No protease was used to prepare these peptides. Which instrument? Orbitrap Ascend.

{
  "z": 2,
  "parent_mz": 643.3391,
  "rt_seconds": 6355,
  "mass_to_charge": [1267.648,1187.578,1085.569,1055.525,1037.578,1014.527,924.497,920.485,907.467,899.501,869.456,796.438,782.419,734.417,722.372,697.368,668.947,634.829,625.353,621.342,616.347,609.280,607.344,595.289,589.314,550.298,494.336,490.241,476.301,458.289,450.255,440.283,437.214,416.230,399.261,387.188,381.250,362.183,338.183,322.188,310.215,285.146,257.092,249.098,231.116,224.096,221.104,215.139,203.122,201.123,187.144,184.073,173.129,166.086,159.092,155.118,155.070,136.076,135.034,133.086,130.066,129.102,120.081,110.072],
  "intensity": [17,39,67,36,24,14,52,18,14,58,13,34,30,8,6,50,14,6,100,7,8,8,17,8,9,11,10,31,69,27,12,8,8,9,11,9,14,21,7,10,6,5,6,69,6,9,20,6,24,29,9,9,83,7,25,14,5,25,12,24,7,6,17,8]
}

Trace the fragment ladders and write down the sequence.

The precursor appears at m/z 643.3391 with charge 2+; its neutral mass is 1284.664 Da.

The y-ion series, read from the C-terminus, with a start of 19.018 (water plus a proton):
y1 166.086: +147.068 = F
y2 322.188: +156.102 = R
y3 437.214: +115.026 = D
y4 550.298: +113.084 = L/I
y5 697.368: +147.070 = F
y6 796.438: +99.070 = V
y7 924.497: +128.059 = Q
y8 1037.578: +113.081 = L/I
What remains between the final y ion and the whole peptide (MH+)? 248.09 = a gap that could be M(+15.99) + T

Series: b; read from: N-terminus; start: a proton (1.007):
b2 249.098: +248.091 = a gap that could be M(+15.99) + T
b3 362.183: +113.085 = L/I
b4 490.241: +128.058 = Q
b5 589.314: +99.073 = V

Putting the steps together: <gap 248.091>LQVFLDRF. This is not a full sequence. I and L are not distinguished.

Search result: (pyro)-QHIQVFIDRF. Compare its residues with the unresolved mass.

- (pyro)-QH: calculated 248.091, observed 248.091
Calculated mass 1284.662 Da; observed 1284.664 Da.

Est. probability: 99%
Assignments: 110.072 -> imm. H, 120.081 -> imm. F, 166.086 -> y1, 221.104 -> a2, 249.098 -> b2, 322.188 -> y2, 362.183 -> b3, 416.230 -> b7-H2O++, 437.214 -> y3, 490.241 -> b4, 550.298 -> y4, 589.314 -> b5, 634.829 -> precursor-NH3++, 697.368 -> y5, 796.438 -> y6, 907.467 -> y7-NH3, 924.497 -> y7, 1037.578 -> y8